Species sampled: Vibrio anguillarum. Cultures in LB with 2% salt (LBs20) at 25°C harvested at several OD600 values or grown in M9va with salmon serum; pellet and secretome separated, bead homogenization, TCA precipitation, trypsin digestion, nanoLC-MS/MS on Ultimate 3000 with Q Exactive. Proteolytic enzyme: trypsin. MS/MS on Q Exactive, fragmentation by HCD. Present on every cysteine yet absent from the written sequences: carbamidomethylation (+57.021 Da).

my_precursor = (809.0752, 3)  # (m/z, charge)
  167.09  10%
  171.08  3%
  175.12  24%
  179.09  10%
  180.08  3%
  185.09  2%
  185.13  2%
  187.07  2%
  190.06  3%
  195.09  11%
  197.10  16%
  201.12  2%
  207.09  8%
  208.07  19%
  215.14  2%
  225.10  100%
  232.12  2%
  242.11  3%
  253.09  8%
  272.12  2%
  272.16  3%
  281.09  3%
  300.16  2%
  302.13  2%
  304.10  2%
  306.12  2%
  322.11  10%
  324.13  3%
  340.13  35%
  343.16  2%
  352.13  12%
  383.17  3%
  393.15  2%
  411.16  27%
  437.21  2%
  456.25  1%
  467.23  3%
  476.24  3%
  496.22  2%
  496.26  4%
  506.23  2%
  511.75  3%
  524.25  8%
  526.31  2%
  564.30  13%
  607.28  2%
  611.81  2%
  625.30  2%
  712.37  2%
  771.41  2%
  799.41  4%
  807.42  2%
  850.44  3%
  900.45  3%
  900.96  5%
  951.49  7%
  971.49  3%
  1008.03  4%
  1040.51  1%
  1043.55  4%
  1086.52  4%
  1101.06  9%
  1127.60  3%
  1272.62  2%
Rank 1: no confident match